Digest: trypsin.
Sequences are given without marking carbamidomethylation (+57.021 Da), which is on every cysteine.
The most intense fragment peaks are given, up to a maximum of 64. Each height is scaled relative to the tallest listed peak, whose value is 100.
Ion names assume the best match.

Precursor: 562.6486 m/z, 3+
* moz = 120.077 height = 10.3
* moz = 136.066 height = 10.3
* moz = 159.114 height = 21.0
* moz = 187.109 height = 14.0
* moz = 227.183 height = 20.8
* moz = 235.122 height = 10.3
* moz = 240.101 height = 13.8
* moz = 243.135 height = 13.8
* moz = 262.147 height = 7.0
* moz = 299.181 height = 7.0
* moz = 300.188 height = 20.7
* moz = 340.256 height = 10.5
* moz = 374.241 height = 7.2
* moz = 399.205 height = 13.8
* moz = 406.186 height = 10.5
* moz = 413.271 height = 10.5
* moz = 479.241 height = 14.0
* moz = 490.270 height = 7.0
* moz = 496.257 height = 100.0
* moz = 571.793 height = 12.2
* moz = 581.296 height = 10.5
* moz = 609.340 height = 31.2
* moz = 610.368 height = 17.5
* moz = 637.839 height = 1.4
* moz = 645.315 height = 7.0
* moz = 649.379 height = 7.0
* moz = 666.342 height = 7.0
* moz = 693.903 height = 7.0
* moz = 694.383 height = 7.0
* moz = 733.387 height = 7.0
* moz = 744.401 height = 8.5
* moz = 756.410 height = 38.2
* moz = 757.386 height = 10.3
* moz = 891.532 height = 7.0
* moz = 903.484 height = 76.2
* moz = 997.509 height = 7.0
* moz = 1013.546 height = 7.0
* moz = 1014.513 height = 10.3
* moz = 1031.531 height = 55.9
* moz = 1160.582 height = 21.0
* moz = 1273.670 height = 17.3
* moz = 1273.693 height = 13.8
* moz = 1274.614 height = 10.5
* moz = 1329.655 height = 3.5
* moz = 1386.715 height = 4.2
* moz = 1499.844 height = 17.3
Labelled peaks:
| m/z | ion |
|---|---|
| 262.147 | y2 |
| 399.205 | y3 |
| 496.257 | y4 |
| 609.340 | y5 |
| 756.410 | y6 |
| 903.484 | y7 |
| 1031.531 | y8 |
| 1160.582 | y9 |
| 1273.670 | y10 |
| 1386.715 | y11 |
| 1499.844 | y12 |
| 187.109 | b2 |
| 300.188 | b3 |
| 413.271 | b4 |
| 479.241 | y4-17 |
| 1013.546 | y8-18 |
| 1014.513 | y8-17 |
| 571.793 | y9-18^2+ |
| 159.114 | a2 |
| 243.135 | internal-LE |
| 340.256 | internal-LLL |
| 120.077 | imm(F) |
Match: SVLLLEQFFLPHSR
Posterior probability: 0.99
Precursor mass error: -3.6 ppm | Cleavages seen: 11 of 13 | Observed mass: 1684.924 Da | Stretches of unproven order: S1-V2, S13-R14